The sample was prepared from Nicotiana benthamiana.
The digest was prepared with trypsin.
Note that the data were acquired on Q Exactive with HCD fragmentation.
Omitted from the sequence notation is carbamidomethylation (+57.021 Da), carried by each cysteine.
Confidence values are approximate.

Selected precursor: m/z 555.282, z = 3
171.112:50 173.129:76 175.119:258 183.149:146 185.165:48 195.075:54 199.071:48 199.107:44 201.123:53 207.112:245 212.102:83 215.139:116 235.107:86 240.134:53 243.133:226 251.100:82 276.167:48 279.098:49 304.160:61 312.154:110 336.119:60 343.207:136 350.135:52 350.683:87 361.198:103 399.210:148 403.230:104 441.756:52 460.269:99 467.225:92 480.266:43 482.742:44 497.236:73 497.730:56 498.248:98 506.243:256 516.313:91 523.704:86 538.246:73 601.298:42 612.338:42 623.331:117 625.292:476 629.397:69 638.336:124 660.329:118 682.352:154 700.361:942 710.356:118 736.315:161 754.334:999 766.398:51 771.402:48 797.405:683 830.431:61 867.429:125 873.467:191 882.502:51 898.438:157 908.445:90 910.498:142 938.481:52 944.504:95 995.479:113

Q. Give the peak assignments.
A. 175.119: y1 +R | 304.160: y2 +E | 467.225: y3 +Y | 625.292: y5 +AS | 754.334: y6 +E | 867.429: y7 +I | 482.742: y8^2+ +P | 700.361: b6 | 350.683: b6^2+ | 797.405: b7 +P | 399.210: b7^2+ | 910.498: b8 +I | 736.315: y6-H2O | 682.352: b6-H2O | 185.165: a2 | 882.502: a8 | 215.139: internal-IE-CO | 243.133: internal-IE | 251.100: internal-SY

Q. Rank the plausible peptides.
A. VIRDTDPIEASYER
Match confidence: secure
Probably mixed in: KESPLGLATQSAHPAR (3+), giving 343.207: y3 | 480.266: y4 | 612.338: b6 | 638.336: y6 | 766.398: y7 | 938.481: y9